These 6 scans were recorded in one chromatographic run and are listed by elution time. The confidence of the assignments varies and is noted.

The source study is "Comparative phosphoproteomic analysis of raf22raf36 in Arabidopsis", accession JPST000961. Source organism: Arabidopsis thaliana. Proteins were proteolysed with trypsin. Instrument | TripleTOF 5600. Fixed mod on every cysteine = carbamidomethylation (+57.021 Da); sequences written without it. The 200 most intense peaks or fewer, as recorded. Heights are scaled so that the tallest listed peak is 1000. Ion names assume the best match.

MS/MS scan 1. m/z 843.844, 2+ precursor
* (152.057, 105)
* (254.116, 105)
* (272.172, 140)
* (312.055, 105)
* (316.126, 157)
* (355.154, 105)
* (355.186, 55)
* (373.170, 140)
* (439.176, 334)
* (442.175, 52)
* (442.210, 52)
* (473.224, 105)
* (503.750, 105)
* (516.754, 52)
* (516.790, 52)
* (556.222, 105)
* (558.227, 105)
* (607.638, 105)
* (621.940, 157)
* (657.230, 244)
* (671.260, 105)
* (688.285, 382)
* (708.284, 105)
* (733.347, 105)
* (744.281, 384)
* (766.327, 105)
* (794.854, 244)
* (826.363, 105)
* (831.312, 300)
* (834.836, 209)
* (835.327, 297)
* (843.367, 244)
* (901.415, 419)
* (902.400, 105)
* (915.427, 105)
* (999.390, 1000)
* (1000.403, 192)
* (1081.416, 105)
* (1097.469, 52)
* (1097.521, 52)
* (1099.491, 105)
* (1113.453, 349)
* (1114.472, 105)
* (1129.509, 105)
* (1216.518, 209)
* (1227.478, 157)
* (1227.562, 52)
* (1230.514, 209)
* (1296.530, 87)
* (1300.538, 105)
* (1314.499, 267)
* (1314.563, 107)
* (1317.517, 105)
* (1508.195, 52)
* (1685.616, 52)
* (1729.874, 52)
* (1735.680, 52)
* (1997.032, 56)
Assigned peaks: y9 999.390, y9-98 901.415, y6 744.281, b7 688.285, y10 1113.453, y3 439.176, y7 831.312, prec-17^2+ 835.327, y12 1314.499, y5 657.230, prec-98^2+ 794.854, prec-18^2+ 834.836, y12-98 1216.518, b13-18 1230.514, int. SNN 316.126, y11 1227.478, b4 373.170, y2 272.172, b3-18 254.116, b4-18 355.154, b7-17 671.260, y13^2+ 708.284, y11-98 1129.509, b14-98 1317.517
Sequence: (ac)-ASATSNNPASSSMS(ph)PR (prob. 90%)
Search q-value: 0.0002

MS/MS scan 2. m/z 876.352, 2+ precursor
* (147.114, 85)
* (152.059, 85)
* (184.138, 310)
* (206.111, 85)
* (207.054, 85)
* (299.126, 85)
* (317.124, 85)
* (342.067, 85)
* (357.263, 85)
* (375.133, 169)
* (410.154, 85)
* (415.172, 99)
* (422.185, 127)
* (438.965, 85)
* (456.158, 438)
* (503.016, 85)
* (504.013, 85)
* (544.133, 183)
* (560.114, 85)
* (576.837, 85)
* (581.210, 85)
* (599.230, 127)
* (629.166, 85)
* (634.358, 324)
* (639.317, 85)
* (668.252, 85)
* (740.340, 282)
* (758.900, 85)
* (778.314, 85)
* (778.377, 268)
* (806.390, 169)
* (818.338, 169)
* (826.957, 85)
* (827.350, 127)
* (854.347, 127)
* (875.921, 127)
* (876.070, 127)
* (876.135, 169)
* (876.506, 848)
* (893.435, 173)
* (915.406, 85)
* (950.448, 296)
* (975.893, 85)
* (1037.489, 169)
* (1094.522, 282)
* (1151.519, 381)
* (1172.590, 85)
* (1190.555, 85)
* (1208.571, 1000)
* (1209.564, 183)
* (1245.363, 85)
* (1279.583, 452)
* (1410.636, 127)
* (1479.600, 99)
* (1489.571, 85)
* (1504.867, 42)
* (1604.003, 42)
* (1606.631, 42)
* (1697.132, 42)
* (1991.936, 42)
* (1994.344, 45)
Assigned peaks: y14 1208.571, y15 1279.583, y13 1151.519, y6 634.358, y10 950.448, y17-18^2+ 740.340, y12 1094.522, y14 isotope 1209.564, y9 893.435, b4-98 375.133, y8 806.390, y11 1037.489, prec-98^2+ 827.350, y16 1410.636, y1 147.114, b3 342.067, y14-18 1190.555
Sequence: S(ph)SSMAGGGSGSGDYGGPIK (prob. 45%) or SS(ph)SMAGGGSGSGDYGGPIK (prob. 35%) or SSS(ph)MAGGGSGSGDYGGPIK (prob. 20%)
The fragments leave the site open.

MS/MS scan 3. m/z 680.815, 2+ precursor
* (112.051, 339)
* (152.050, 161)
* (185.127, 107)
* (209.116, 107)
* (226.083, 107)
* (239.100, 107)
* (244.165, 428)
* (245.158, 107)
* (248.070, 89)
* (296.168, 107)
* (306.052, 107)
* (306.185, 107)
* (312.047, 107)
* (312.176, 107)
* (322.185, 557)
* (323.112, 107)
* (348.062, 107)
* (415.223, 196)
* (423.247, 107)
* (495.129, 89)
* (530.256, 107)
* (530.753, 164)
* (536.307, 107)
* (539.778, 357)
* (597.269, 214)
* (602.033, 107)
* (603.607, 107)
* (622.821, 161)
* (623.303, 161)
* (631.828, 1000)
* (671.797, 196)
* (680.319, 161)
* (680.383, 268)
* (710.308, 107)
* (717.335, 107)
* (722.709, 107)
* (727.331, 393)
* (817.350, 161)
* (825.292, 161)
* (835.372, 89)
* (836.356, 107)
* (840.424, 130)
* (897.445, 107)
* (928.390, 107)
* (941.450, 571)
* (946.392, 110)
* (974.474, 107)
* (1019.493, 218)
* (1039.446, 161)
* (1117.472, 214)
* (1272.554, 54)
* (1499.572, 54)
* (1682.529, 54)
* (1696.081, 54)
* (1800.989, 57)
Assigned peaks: prec-98^2+ 631.828, y9-98 941.450, b3 322.185, y2 244.165, y7-98 727.331, y10-98^2+ 539.778, b10-98 1019.493, b10 1117.472, y4 415.223, prec-18^2+ 671.797, y9 1039.446, y8-98 840.424, b8 946.392, b2 185.127, y5 530.256, b5 536.307, b8-18 928.390
Sequence: LAHTLS(ph)QDGNPK (prob. 99%)

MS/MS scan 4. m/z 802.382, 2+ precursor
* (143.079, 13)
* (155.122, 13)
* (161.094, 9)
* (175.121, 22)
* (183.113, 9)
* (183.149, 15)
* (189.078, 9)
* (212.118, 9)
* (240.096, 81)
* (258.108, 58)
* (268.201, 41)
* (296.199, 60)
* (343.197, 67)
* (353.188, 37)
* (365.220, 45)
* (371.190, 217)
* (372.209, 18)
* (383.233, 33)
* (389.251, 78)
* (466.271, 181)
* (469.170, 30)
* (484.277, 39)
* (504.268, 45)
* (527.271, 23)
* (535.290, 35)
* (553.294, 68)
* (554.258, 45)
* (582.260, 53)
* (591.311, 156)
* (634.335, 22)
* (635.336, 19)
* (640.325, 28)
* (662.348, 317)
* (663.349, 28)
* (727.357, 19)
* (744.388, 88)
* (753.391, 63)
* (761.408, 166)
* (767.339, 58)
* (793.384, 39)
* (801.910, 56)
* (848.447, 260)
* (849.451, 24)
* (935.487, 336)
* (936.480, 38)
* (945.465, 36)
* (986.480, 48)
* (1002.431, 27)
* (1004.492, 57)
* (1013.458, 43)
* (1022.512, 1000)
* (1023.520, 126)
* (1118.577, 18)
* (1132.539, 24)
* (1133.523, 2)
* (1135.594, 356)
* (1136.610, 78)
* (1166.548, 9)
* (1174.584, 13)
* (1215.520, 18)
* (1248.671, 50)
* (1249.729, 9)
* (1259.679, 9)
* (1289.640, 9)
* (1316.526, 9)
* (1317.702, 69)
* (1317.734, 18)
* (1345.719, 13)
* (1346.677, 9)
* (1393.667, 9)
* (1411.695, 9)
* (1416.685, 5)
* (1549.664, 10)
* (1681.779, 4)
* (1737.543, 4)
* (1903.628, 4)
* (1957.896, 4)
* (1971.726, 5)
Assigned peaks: y10 1022.512, y11 1135.594, y9 935.487, y6 662.348, y8 848.447, b4-98 371.190, y7 761.408, y5 591.311, y10 isotope 1023.520, y7-17 744.388, y3 389.251, y13-98 1317.702, prec-98^2+ 753.391, b3-98 258.108, y10-18 1004.492, b5 582.260, y12 1248.671, y4 504.268, a5 554.258, b10 1013.458, b5-98 484.277, prec-18^2+ 793.384, b4 469.170, y6 isotope 663.349, y8 isotope 849.451, y1 175.121, y7-18^2+ 372.209, y11-17 1118.577, b12 1215.520, a2 161.094
Sequence: TSS(ph)LLSSSVASDTLR (prob. 45%) or TS(ph)SLLSSSVASDTLR (prob. 30%) or T(ph)SSLLSSSVASDTLR (prob. 25%)
The fragments leave the site open.

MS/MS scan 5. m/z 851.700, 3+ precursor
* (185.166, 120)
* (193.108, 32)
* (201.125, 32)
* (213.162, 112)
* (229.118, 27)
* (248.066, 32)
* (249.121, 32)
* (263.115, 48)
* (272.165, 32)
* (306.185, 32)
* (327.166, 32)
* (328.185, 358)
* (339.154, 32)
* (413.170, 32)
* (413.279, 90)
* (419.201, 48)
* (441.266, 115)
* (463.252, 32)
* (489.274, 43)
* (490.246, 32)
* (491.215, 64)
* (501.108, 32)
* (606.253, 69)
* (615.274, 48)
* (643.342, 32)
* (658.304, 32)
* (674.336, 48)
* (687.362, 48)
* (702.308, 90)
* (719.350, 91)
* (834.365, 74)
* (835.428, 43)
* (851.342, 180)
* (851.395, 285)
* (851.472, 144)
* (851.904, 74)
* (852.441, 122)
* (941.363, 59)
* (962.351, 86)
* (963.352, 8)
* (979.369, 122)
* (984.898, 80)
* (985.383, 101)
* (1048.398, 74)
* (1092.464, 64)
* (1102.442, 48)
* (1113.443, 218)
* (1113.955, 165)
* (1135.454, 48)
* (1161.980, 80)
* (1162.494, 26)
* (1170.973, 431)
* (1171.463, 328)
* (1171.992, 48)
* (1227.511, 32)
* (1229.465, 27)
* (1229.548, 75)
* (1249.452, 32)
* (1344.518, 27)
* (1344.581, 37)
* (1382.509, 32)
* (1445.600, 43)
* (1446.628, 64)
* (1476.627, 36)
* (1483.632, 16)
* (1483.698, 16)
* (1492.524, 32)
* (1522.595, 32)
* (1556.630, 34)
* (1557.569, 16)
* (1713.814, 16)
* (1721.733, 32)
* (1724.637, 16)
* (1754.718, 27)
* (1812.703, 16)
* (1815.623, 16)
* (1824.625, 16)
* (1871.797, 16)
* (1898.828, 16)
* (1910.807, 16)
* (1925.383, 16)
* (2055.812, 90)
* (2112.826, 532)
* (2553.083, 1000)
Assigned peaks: prec 2553.083, y17 2112.826, y19^2+ 1170.973, b3 328.185, y18^2+ 1113.443, y7 979.369, a2 185.166, b4 441.266, b2 213.162, a4 413.279, y16 2055.812, y7-17 962.351, y15^2+ 984.898, y19-18^2+ 1161.980, y17-17^2+ 1048.398, y9-18^2+ 606.253, y8 1092.464, y14^2+ 941.363, y9^2+ 615.274, y11 1445.600, y4 489.274, y12-18 1556.630, y13 1721.733, int. ID-28 201.125, y20^2+ 1227.511, int. ID 229.118, y10 1344.518, y7-17 isotope 963.352
Sequence: VIDLGSSCFETDHLCSY(ph)VQSR (prob. 99%)

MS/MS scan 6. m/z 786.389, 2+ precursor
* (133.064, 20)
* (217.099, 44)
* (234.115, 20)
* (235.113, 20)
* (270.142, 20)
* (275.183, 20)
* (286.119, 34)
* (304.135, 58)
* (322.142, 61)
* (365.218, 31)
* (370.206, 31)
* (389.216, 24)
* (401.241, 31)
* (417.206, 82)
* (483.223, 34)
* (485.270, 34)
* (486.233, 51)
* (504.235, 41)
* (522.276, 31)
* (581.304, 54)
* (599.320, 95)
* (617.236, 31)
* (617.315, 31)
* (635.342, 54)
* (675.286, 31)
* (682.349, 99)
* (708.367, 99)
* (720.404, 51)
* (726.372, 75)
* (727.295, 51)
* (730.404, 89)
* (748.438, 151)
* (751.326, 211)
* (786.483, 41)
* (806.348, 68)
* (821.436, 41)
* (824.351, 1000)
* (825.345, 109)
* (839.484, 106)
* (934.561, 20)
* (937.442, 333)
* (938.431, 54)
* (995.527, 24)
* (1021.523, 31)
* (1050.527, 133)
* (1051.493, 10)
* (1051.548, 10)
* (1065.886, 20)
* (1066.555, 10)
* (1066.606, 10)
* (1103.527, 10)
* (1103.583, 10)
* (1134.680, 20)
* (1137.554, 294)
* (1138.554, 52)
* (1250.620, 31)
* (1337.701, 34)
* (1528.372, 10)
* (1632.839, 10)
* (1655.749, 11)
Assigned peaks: y7 824.351, y8 937.442, y10 1137.554, b7 748.438, y9 1050.527, b7-18 730.404, b4-18 417.206, y7-98 726.372, y7-18 806.348, b3 322.142, b3-18 304.135, b6 635.342, y10 isotope 1138.554, y6 727.295, b2-18 217.099, b5-18 504.235, y12 1337.701, int. SLSL 401.241, y11-17^2+ 617.315, y11 1250.620, b2 235.113
Sequence: FSSLSLLPSQTS(ph)PK (prob. 75%) or FSSLSLLPSQT(ph)SPK (prob. 10%)
The fragments leave the site open.